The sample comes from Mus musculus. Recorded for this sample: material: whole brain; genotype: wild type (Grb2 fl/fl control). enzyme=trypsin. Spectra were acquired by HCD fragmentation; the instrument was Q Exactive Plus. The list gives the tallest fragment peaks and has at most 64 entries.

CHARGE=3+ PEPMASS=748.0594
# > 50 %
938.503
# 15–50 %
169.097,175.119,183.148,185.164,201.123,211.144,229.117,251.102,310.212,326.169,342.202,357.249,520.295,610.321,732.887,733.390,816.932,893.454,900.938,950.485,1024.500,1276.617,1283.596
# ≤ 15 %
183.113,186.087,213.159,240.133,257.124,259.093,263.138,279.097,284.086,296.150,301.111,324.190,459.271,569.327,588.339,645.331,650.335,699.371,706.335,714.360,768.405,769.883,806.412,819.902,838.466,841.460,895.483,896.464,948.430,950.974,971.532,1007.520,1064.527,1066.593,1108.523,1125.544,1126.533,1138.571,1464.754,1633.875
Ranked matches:
- GQDPLVPAPTKDQGPTAPDPLK | very likely
Modified residues: none; Calculated monoisotopic mass: 2241.1641 Da; Mass error: -3.4 ppm; Bonds covered: 10 of 21; Source protein: Microtubule-associated protein 6 (Map6, Q7TSJ2); Location: 852-873
Fragment matches:
b2	186.087
b3-17	284.086
b3	301.111
int. PLV	310.212
int. DPL	326.169
y3	357.249
y5	569.327
b6	610.321
y14^2+	732.887
y14^2+ 13C	733.390
y15^2+	768.405
y16^2+	816.932
y8	838.466
y9	895.483
y19^2+	971.532
y11	1138.571
y14	1464.754